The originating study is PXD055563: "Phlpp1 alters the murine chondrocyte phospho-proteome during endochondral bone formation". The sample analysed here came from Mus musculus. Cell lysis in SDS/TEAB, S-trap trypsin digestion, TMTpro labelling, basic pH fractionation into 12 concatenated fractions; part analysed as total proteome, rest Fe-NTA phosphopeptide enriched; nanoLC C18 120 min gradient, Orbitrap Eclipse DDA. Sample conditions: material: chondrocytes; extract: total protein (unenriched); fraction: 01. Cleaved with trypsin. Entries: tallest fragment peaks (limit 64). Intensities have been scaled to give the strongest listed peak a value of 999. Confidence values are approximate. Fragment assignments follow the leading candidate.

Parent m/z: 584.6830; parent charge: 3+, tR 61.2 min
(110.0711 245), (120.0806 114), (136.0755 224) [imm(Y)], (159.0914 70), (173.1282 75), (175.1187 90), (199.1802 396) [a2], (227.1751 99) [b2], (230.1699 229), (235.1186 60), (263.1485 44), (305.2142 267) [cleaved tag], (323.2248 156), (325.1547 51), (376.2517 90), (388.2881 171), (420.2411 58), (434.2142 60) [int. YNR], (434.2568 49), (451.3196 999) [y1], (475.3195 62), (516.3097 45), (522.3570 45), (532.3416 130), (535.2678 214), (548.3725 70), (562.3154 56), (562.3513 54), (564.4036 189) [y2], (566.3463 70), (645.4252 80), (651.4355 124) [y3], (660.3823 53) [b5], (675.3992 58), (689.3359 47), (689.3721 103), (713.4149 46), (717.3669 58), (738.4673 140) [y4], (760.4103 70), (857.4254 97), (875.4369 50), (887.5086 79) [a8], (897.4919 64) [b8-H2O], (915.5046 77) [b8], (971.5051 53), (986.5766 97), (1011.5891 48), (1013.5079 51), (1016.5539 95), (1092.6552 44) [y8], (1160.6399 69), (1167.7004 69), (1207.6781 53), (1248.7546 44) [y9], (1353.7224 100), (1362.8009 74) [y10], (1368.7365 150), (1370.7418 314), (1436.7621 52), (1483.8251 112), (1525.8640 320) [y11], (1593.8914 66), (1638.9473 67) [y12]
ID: LLYNRPGTVSSLK(+304.21) [almost certain]
PTMs: a TMTpro tag on K13 | Molecular formula: C73[13C]7H135N19[15N]2O22 | Calculated monoisotopic mass: 1751.0266 Da | Matched intensity: 44% | Backbone bonds with an ion: 10 of 12 | Protein: Protein DEK (Dek, Q7TNV0) | Location: 116-128 | Protein's organism: Mus musculus | Neutral mass: 1751.027 Da